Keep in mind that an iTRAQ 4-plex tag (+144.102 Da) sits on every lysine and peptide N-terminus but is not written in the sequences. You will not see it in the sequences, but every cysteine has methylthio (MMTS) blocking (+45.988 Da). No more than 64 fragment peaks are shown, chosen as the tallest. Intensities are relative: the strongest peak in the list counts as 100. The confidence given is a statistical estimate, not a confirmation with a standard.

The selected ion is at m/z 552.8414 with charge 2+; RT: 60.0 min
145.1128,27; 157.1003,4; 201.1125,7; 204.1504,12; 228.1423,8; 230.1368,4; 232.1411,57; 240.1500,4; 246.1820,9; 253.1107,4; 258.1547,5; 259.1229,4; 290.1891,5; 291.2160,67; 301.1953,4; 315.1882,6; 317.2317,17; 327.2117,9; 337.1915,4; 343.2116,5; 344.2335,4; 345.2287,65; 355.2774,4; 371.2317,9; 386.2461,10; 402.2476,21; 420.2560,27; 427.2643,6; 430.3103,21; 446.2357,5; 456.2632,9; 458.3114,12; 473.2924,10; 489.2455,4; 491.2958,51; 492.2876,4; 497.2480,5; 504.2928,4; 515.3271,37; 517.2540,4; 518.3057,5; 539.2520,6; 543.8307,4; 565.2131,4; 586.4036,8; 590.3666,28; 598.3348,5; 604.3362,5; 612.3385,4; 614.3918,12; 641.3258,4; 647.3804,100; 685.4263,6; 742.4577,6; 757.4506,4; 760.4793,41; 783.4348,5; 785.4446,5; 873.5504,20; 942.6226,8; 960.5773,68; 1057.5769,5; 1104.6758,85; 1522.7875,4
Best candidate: SLIGVAEK, 99%
Chemical formula: C44[13C]6H89N11[15N]2O14; Theoretical neutral mass: 1103.6794 Da; Error: -10.1 ppm; Share of listed intensity explained: 62%; Cleavages seen: 7 of 7; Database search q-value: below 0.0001; Protein's organism: Acidithiobacillus ferrooxidans; Order not fixed by the main ion series: none
Ion assignments: 204.1504 (a1) | 232.1411 (b1) | 291.2160 (y1) | 315.1882 (y5-H2O^2) | 317.2317 (a2) | 327.2117 (b2-H2O) | 345.2287 (b2) | 402.2476 (y2-H2O) | 420.2560 (y2) | 430.3103 (a3) | 458.3114 (b3) | 473.2924 (y3-H2O) | 491.2958 (y3) | 515.3271 (b4) | 586.4036 (a5) | 590.3666 (y4) | 614.3918 (b5) | 647.3804 (y5) | 685.4263 (b6) | 742.4577 (y6-H2O) | 760.4793 (y6) | 873.5504 (y7)

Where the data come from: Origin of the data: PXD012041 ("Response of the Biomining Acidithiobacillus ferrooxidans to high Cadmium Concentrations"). Sample species: Acidithiobacillus ferrooxidans ATCC 53993. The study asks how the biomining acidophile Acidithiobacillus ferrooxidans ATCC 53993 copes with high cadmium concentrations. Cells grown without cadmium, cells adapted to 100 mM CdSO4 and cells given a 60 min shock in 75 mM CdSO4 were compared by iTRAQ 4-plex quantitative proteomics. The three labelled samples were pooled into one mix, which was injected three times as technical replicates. Sample details: strain: ATCC 53993; material: cells; itraq mix: control (114), adapted to 100 mM CdSO4 (115), 60 min shock in 75 mM CdSO4 (116). The digestion used trypsin. Tandem mass spectra were obtained on TripleTOF 5600.